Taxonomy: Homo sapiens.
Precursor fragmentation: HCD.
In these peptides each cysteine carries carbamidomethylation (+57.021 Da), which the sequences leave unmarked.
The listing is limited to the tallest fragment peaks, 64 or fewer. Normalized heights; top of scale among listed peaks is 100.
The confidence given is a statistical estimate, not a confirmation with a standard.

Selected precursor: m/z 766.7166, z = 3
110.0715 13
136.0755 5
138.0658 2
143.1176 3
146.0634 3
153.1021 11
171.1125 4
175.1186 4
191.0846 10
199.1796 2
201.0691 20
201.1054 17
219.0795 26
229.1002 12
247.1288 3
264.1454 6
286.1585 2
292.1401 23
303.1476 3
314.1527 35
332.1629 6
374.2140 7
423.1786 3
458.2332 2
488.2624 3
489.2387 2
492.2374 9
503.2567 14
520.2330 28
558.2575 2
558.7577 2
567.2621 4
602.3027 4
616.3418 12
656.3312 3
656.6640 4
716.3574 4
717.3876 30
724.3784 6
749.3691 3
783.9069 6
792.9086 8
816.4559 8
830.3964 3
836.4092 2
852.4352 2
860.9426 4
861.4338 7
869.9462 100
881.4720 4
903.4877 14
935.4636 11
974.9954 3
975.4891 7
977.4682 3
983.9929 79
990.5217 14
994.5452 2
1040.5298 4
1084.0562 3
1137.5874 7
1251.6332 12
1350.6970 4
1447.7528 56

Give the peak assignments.
175.1186 is y1 +R, 374.2140 is y3 +QA, 503.2567 is y4 +E, 616.3418 is y5 +L, 717.3876 is y6 +T, 816.4559 is y7 +V, 903.4877 is y8 +S, 990.5217 is y9 +S, 1137.5874 is y10 +F, 1251.6332 is y11 +N, 1350.6970 is y12 +V, 1447.7528 is y13 +P, 724.3784 is y13²⁺, 792.9086 is y14²⁺ +H, 869.9462 is y16²⁺ +PG, 935.4636 is y17²⁺ +M, 983.9929 is y18²⁺ +P, 656.3312 is y18³⁺, 1040.5298 is y19²⁺ +I, 1084.0562 is y20²⁺ +S, 219.0795 is b2 +MS, 332.1629 is b3 +I, 783.9069 is y14-H2O²⁺, 860.9426 is y16-H2O²⁺, 861.4338 is y16-NH3²⁺, 974.9954 is y18-H2O²⁺, 201.0691 is b2-H2O, 314.1527 is b3-H2O, 191.0846 is a2, 201.1054 is internal-PM-CO, 229.1002 is internal-PM, 292.1401 is internal-PGH, 423.1786 is internal-MPGH, 488.2624 is internal-PGHPV, 520.2330 is internal-PMPGH, 602.3027 is internal-PGHPVN, 110.0715 is immonium H, 656.6640 is y18³⁺+i

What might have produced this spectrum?
MSIPMPGHPVNFSSVTLEQAR
Confidence: secure